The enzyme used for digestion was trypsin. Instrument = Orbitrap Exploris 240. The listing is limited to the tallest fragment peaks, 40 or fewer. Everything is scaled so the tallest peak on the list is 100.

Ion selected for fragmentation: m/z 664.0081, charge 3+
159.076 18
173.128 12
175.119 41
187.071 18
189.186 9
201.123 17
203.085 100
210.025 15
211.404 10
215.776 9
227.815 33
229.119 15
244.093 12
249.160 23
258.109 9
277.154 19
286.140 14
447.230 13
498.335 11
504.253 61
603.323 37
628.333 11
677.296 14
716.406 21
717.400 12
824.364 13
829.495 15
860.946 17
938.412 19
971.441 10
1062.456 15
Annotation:
ion	m/z
y1	175.119
y4	447.230
y5	504.253
y6	603.323
y7	716.406
y8	829.495
b2	187.071
b3	244.093
b11	1062.456
a2	159.076
Proposed peptides:
1. DAGLSTSDISDVILVGGQSR: very likely
PTMs: none
Formula: C82H140N24O33
Monoisotopic mass: 1989.0015 Da
Error: +0.5 ppm
Share of listed intensity explained: 39%
Backbone bonds with an ion: 9 of 19
Neutral mass: 1989.002 Da
Order taken from the database: D1-A2, L4-D11, G17-S19